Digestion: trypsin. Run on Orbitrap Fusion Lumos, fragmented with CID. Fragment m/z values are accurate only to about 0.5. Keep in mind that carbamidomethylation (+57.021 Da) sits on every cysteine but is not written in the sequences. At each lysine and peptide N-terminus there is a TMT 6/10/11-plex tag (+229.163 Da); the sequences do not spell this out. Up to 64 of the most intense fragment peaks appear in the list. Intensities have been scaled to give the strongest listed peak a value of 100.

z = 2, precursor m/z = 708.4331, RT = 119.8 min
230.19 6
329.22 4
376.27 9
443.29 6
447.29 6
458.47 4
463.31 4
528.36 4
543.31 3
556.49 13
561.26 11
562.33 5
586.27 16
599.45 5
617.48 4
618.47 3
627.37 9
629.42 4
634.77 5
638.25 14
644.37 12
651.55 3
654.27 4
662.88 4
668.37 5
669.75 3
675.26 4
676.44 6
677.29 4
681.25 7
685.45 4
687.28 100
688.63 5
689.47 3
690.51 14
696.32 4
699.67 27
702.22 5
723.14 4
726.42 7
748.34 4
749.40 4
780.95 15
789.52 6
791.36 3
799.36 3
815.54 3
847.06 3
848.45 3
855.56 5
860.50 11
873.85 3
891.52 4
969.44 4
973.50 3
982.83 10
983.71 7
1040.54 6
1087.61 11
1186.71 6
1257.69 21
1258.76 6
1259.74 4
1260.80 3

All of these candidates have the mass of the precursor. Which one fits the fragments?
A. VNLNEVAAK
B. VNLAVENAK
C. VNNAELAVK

(B)
Compare the matched b and y ions: 12 for A, 16 for B and 6 for C.

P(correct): 0.99
Assigned peaks:
parent-H2O 2+: 699.67
y4: 690.51
b3: 556.49
y3: 561.26
y6: 860.50
y8: 1087.61
y1: 376.27
b4: 627.37
b5: 726.42
y5: 789.52
y2: 447.29
b2: 443.29
b8: 1040.54
a4: 599.45
b6: 855.56
y3 13C: 562.33
b1: 329.22
a3: 528.36
b7: 969.44
y7: 973.50
y3-H2O: 543.31